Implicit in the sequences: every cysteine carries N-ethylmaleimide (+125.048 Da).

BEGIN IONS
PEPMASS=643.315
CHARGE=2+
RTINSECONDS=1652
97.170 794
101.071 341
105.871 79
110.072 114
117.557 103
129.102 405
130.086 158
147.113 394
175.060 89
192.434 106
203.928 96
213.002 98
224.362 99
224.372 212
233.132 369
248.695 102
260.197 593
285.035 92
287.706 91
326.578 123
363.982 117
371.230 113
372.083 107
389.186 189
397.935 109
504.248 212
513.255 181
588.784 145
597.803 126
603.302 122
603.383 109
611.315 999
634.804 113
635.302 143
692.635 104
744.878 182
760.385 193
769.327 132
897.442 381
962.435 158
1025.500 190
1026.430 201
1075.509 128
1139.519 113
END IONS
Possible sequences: {"M(+15.99)LQHNEQELK": "99%"}
Chemical formula: C53H88N16O19S; Share of listed intensity explained: 63%; Cleavages seen: 6 of 9; From protein: Formin-like protein (Frl, Q9VUC6); Location: 547-556; Organism: Drosophila melanogaster; Stretches of unproven order: M1-L2, N5-E6, Q7-E8
Marked peaks:
611.315  prec-CH4SO²⁺
260.197  y2
129.102  y1-H2O
147.113  y1
897.442  y7
233.132  a2
101.071  imm. Q
504.248  y8-H2O²⁺
1026.430  b8
760.385  y6
1025.500  y8
389.186  b3
513.255  y8²⁺
130.086  y1-NH3
962.435  b8-CH4SO
635.302  prec-NH3²⁺ M+1
769.327  b6
110.072  imm. H
1139.519  b9
634.804  prec-NH3²⁺
371.230  y3-H2O

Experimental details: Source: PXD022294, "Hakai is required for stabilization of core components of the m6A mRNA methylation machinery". The sample material stems from Drosophila melanogaster. Conditions of this sample: strain: S2R+; material: cells; genotype: control knockdown (lacZ dsRNA). Cleaved with trypsin. Fragment spectra were generated by HCD and measured on Q Exactive Plus.